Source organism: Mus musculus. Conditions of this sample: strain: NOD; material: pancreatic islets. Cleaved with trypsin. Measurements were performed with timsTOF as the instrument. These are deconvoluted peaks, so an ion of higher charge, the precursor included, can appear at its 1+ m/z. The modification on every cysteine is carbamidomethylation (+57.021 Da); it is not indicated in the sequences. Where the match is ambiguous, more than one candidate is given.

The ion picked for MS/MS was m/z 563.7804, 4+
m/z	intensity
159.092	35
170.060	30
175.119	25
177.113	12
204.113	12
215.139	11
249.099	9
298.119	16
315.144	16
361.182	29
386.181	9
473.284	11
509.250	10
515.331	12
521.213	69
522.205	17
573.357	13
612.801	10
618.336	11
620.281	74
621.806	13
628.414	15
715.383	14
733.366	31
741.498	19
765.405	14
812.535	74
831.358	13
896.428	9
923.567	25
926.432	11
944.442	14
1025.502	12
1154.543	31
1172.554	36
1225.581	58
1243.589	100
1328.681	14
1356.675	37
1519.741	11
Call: Q(+0.98)HLCGPHLVEALYLVCGER, 98%
Mods: deamidation on Q1 | Mass error: +2.1 ppm | Share of listed intensity explained: 59% | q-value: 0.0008 | Protein match: Insulin-1 (Ins1, P01325) | Position in protein: 28-46 | Observed mass: 2251.092 Da | Order taken from the database: Q1-H7, V9-E10, G17-E18
Ion assignments:
175.119  y1
249.099  b2-H2O
361.182  y3
521.213  y4
620.281  y5
733.366  y6
831.358  b7
896.428  y7
926.432  b8-H2O
944.442  b8
1025.502  b9-H2O
1154.543  b10-H2O
1172.554  b10
1225.581  b11-H2O
1243.589  b11
1328.681  a12
1356.675  b12
1519.741  b13